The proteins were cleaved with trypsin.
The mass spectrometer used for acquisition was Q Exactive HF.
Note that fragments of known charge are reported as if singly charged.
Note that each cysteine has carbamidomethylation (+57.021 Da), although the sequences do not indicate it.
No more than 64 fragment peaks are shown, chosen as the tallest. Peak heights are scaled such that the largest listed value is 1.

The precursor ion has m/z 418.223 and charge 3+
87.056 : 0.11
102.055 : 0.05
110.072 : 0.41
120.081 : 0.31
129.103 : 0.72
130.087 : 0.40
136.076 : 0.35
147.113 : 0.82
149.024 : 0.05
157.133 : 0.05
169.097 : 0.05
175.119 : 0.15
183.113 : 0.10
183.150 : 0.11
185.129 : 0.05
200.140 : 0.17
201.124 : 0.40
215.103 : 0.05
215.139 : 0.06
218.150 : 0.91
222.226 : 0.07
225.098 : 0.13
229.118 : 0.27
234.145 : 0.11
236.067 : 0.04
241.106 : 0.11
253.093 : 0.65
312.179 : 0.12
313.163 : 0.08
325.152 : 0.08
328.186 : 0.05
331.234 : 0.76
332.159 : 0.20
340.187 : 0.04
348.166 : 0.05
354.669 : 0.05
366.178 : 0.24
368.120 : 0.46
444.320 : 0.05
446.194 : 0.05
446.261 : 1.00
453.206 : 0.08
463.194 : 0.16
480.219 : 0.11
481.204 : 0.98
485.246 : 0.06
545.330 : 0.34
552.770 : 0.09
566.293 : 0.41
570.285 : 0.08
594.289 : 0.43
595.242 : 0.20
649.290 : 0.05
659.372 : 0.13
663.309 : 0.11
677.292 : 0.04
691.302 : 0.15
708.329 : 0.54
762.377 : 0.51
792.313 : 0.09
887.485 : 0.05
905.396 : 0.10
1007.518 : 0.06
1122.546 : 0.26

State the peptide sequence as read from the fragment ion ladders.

For the precursor at m/z 418.223 in charge state 3+, the neutral mass is 1251.647 Da.

Take water plus a proton (19.018) as the start and read the y series from the C-terminus:
y1 147.113: +128.095 = K
y2 218.150: +71.037 = A
y3 331.234: +113.084 = L/I
y4 446.261: +115.027 = D
y5 545.330: +99.069 = V
y6 659.372: +114.042 = N
y8 887.485: +228.113 = maybe D + L/I, or E + V, or M + P; order not shown
MH+ exceeds the last y ion by 365.17, corresponding to unidentified residues

Beginning at a proton (1.007), read the b ions from the N-terminus:
b2 229.118: +228.111 = maybe D + L/I, or E + V, or M + P; order not shown
b3 366.178: +137.060 = H
b4 481.204: +115.026 = D
b5 594.289: +113.085 = L/I
b6 708.329: +114.040 = N

That gives [228.111]HDLNVDLAK; these steps do not settle the rest. Any L could be I.

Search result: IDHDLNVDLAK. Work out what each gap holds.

228.111: ID, 228.111 by calculation
Total: 1251.646 Da calculated, 1251.647 Da from the precursor.

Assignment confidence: near certain, 99%
Assignments:
  87.056 immonium N
  110.072 immonium H
  129.103 y1-H2O
  130.087 y1-NH3
  147.113 y1
  157.133 internal-LA-CO
  185.129 internal-LA
  200.140 y2-H2O
  201.124 a2
  215.103 internal-VD
  218.150 y2
  225.098 internal-DH-CO
  229.118 b2
  241.106 b4++
  253.093 internal-DH
  328.186 internal-VDL
  331.234 y3
  348.166 b3-H2O
  354.669 b6++
  366.178 b3
  368.120 internal-DHD
  446.261 y4
  453.206 b8-NH3++
  463.194 b4-H2O
  480.219 internal-HDLN
  481.204 b4
  545.330 y5
  566.293 a5
  570.285 y10++
  594.289 b5
  659.372 y6
  691.302 b6-NH3
  708.329 b6
  887.485 y8
  905.396 b8-NH3
  1007.518 y9-NH3
  1122.546 y10-NH3